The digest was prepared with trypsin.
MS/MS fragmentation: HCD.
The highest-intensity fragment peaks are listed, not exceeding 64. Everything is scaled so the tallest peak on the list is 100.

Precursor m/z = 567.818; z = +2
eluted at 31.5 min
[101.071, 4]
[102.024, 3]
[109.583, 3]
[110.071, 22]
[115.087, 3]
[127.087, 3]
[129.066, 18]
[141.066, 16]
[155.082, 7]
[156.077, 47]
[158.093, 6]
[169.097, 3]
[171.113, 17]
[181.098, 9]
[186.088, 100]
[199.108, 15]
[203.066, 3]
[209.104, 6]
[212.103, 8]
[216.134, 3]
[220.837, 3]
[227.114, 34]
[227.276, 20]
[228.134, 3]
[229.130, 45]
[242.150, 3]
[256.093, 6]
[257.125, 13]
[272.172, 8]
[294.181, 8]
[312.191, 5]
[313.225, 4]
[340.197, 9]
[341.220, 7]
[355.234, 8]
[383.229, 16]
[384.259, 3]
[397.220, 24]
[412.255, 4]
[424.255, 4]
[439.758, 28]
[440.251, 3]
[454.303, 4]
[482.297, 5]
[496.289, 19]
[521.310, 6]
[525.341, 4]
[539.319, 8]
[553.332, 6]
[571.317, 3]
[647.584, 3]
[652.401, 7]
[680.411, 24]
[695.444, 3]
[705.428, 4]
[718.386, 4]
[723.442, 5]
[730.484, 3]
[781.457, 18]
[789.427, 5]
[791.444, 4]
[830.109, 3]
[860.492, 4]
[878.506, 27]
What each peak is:
m/z 101.071: a2
m/z 110.071: imm(H)
m/z 129.066: b2
m/z 156.077: y1
m/z 158.093: a3
m/z 169.097: internal-AP
m/z 171.113: internal-AV
m/z 181.098: internal-PT-H2O
m/z 186.088: b3
m/z 199.108: internal-PT
m/z 209.104: y2-H2O
m/z 227.114: y2
m/z 228.134: internal-AVG
m/z 229.130: a4
m/z 242.150: internal-GIA
m/z 257.125: b4
m/z 294.181: internal-PTL-H2O
m/z 312.191: internal-PTL
m/z 340.197: y3
m/z 341.220: internal-LAVG
m/z 383.229: internal-APTL
m/z 397.220: y4
m/z 439.758: y9++
m/z 482.297: internal-PTLAV
m/z 496.289: y5
m/z 539.319: internal-PTLAVG
m/z 680.411: y7
m/z 781.457: y8
m/z 860.492: y9-H2O
m/z 878.506: y9
Match: AGGAPTLAVGIAH
How sure: 0.99
Could also be: none
Molecular formula: C50H83N15O15
Monoisotopic mass: 1133.6193 Da
Termini: one end was not made by the enzyme